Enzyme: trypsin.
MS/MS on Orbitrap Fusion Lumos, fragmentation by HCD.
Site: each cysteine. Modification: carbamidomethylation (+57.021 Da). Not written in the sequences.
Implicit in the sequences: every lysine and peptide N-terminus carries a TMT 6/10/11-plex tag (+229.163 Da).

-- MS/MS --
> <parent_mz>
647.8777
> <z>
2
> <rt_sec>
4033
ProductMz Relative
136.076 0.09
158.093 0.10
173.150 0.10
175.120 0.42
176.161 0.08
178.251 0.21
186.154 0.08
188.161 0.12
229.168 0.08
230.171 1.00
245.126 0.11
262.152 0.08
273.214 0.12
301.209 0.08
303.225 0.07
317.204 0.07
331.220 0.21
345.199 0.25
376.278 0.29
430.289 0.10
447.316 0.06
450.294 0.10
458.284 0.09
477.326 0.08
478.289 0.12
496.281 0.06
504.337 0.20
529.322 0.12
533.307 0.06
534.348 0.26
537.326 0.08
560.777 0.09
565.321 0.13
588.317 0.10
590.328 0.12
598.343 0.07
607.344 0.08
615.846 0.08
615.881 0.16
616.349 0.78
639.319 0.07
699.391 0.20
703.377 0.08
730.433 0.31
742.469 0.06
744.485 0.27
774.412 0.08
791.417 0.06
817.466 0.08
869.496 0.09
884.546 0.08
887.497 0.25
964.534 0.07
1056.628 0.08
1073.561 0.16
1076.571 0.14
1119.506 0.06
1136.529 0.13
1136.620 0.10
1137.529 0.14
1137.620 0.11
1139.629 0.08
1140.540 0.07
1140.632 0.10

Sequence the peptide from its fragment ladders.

Charge 2+ and m/z 647.8777 put the neutral mass of the precursor at 1293.741 Da.

y ladder from the C-terminus, baseline water + proton = 19.018:
y1 376.278: +357.260 = K(+229.16)
y2 447.316: +71.038 = A
y3 504.337: +57.021 = G
y5 730.433: +226.096 = possibly E + P (order not shown)
y6 817.466: +87.033 = S
y7 964.534: +147.068 = F
From the last y ion up to MH+: 330.21 = T with the terminal +229.16

Series: b; read from: N-terminus; start: a proton (1.007):
b1 331.220: +330.213 = T with the terminal +229.16
b2 478.289: +147.069 = F
b3 565.321: +87.032 = S
b5 791.417: +226.096 = possibly E + P (order not shown)
Gap from the last b ion to MH+ - H2O: 485.32 = possibly K(+229.16) + Q (order not shown)

Result: TFS<226.096>GAK, incomplete where a mass is shown.

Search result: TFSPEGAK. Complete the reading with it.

- PE: calculated 226.095, observed 226.096
Peptide mass: 1293.733 Da (calculated).

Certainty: 99%
Assigned peaks: 230.171 tag ion | 303.225 a1 | 331.220 b1 | 376.278 y1 | 430.289 y2-NH3 | 447.316 y2 | 450.294 a2 | 478.289 b2 | 504.337 y3 | 537.326 a3 | 565.321 b3 | 616.349 y4-NH3 | 730.433 y5 | 791.417 b5 | 817.466 y6 | 964.534 y7